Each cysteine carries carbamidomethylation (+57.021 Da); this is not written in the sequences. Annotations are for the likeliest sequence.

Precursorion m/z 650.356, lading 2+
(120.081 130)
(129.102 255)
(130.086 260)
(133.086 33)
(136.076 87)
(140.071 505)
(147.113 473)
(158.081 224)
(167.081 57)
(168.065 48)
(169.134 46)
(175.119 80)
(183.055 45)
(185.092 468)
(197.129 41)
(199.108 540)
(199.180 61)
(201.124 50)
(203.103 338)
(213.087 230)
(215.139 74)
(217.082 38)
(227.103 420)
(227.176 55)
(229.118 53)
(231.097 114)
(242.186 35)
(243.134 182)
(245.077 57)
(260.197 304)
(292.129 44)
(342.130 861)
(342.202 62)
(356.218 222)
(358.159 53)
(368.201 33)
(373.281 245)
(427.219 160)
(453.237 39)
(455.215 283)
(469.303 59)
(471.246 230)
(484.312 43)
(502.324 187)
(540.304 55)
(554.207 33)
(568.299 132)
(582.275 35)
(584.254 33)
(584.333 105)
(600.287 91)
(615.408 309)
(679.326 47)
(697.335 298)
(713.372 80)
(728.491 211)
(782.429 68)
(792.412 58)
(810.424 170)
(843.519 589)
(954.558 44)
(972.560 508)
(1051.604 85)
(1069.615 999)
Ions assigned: 147.113 is y1 +K | 260.197 is y2 +L | 373.281 is y3 +L | 502.324 is y4 +E | 615.408 is y5 +L | 728.491 is y6 +I | 843.519 is y7 +D | 972.560 is y8 +E | 1069.615 is y9 +P | 231.097 is b2 +ET | 129.102 is y1-H2O | 130.086 is y1-NH3 | 242.186 is y2-H2O | 484.312 is y4-H2O | 954.558 is y8-H2O | 1051.604 is y9-H2O | 213.087 is b2-H2O | 554.207 is b5-H2O | 203.103 is a2 | 199.108 is internal-TP | 199.180 is internal-IL-CO | 201.124 is internal-DI-CO | 215.139 is internal-LE-CO | 217.082 is internal-ED-CO | 227.103 is internal-PE | 227.176 is internal-IL | 229.118 is internal-DI | 243.134 is internal-LE | 245.077 is internal-ED | 342.130 is internal-PED | 342.202 is internal-DIL | 356.218 is internal-ILE | 358.159 is internal-EDI | 455.215 is internal-PEDI | 469.303 is internal-ILEL | 471.246 is internal-EDIL | 568.299 is internal-PEDIL | 697.335 is internal-PEDILE
Rank 1: ETPEDILELLK
Reliability: very high, 99%
Formula: C58H98N12O21 | Share of listed intensity explained: 76% | Bonds covered: 9 of 10 | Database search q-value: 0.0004 | Measured neutral mass: 1298.697 Da

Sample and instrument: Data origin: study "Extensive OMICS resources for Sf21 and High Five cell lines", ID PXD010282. Species in the dataset: Spodoptera frugiperda and Trichoplusia ni. Conditions of this sample: strain: Sf21; material: cells; extract: tryptic peptides, high pH reversed-phase prefractionated; method: MaxQuant Andromeda peak list, HCD FTMS. The digest was prepared with trypsin. Fragments with a clear isotope pattern were recalculated as singly charged ions.